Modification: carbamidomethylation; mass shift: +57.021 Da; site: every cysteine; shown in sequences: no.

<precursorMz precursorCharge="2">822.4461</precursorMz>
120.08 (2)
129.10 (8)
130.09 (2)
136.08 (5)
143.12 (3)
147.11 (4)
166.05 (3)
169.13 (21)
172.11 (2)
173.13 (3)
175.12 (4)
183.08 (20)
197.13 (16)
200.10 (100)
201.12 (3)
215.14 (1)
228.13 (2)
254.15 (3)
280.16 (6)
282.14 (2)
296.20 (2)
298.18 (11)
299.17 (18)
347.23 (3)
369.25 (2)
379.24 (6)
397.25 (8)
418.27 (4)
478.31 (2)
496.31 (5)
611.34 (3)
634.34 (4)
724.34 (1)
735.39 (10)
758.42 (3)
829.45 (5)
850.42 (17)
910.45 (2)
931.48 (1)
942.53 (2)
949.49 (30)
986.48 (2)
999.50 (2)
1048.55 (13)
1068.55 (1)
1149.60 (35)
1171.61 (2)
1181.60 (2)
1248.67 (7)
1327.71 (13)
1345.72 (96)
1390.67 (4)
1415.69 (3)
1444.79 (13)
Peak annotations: y1 (147.11) | y3 (347.23) | y4 (418.27) | y6 (634.34) | y7 (735.39) | y8 (850.42) | y9 (949.49) | y10 (1048.55) | y11 (1149.60) | y12 (1248.67) | y13 (1345.72) | y14 (1444.79) | b2 (200.10) | b3 (299.17) | y1-H2O (129.10) | y1-NH3 (130.09) | y9-H2O (931.48) | y13-H2O (1327.71) | b2-NH3 (183.08) | b3-NH3 (282.14) | a2 (172.11) | int(VP-CO) (169.13) | int(VT-CO) (173.13) | int(VP) (197.13) | int(VT) (201.12) | int(QV) (228.13) | int(PVT-H2O) (280.16) | int(VPV) (296.20) | int(PVT) (298.18) | int(VPVT) (397.25) | int(PVTVV) (496.31) | int(PVTVVD) (611.34)
Candidate: AQVPVTVVDTSEASLK - high
PTMs: none
Calculated mass: 1642.8778 Da
Mass error: -0.1 ppm
Share of listed intensity explained: 89%
Order not shown by the fragments: A1-Q2, S11-E12, S14-L15

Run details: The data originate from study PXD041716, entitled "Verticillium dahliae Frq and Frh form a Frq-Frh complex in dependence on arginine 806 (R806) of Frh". Organism: Verticillium dahliae JR2. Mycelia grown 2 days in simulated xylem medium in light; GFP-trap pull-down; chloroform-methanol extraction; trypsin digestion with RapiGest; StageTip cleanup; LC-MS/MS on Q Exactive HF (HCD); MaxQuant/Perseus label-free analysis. Digestion protease: trypsin. The data come from Q Exactive HF. These are deconvoluted peaks, so an ion of higher charge, the precursor included, can appear at its 1+ m/z.